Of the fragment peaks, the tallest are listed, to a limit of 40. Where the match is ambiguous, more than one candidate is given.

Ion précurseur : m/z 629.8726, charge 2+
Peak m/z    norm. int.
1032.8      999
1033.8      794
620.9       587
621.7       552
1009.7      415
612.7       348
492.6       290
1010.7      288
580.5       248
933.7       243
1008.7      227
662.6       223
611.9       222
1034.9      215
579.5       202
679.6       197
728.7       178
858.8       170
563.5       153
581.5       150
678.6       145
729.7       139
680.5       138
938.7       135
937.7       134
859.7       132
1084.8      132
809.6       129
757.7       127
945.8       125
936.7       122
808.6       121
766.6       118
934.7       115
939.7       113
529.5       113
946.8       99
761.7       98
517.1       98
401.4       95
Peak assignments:
401.4: b4 or y3
517.1: y9 2+
529.5: y4
620.9: precursor-H2O 2+
757.7: y6
858.8: y7 or b8
945.8: y8
1032.8: y9
1033.8: y9 13C
1084.8: b10
Peptide call: LISSTDLQLLR, near certain, 99%
Mods: none
Formula: C55H99N15O18
Calculated mass: 1257.7293 Da
Precursor mass error: +1.1 ppm
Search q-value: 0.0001
Observed mass: 1257.731 Da

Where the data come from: Derived from Selaginella moellendorffii. Conditions of this sample: run type: fraction series; material: green tissue; extract: native protein extract, size exclusion chromatography; fraction: SEC fraction 20. Proteins were subjected to digestion with trypsin. Measurements were performed with Orbitrap Fusion Lumos as the instrument. Fragment masses are of low resolution, good to about 0.5 m/z.